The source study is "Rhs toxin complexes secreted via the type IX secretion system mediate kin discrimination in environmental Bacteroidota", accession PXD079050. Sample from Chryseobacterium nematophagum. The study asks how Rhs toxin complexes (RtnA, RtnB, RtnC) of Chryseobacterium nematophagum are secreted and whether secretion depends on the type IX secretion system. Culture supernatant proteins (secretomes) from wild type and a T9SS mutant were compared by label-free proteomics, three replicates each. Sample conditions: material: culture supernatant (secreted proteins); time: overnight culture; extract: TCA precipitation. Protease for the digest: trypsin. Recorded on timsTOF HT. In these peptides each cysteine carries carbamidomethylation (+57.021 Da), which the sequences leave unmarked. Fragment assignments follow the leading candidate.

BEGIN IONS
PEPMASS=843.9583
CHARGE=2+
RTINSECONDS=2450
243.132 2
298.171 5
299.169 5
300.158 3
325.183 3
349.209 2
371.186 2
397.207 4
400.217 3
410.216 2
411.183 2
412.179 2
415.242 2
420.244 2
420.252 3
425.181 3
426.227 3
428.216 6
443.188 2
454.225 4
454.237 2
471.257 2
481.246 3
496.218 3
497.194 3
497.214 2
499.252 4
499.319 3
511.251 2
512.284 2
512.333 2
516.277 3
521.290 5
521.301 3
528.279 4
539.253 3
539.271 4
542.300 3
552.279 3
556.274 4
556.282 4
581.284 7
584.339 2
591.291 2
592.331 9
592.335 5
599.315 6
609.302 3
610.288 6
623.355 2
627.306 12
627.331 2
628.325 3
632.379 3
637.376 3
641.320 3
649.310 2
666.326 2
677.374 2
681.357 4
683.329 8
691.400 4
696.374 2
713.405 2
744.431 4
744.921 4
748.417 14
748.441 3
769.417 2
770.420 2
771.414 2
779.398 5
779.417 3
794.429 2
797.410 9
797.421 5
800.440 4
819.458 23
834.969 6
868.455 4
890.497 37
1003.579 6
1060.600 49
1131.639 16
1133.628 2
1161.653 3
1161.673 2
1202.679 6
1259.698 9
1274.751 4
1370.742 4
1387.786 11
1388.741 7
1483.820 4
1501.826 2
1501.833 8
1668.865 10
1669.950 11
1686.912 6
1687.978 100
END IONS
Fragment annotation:
349.209 y3 +TTK
420.244 y4 +A
521.290 y5 +T
592.331 y6 +A
691.400 y7 +V
748.417 y8 +G
819.458 y9 +A
890.497 y10 +A
1003.579 y11 +I
1060.600 y12 +G
1131.639 y13 +A
1202.679 y14 +A
1259.698 y15 +G
1388.741 y16 +E
1501.826 y17 +L
299.169 b3 +GQL
428.216 b4 +E
556.274 b6 +GA
627.306 b7 +A
797.410 b9 +GI
868.455 b10 +A
1370.742 y16-H2O
1483.820 y17-H2O
411.183 b4-NH3
609.302 b7-H2O
610.288 b7-NH3
666.326 b8-H2O
400.217 a4
528.279 a6
599.315 a7
769.417 a9
1686.912 parent
243.132 internal LE
300.158 internal LEG
Interpretation: GQLEGAAGIAAGVATATTK - almost certain, 99%
Modified residues: none | Formula: C71H123N21O26 | Monoisotopic mass: 1685.8948 Da | Precursor mass error: +4.3 ppm | Bonds covered: 15 of 18 | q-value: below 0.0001 | Order not fixed by the main ion series: G1-Q2, T17-K19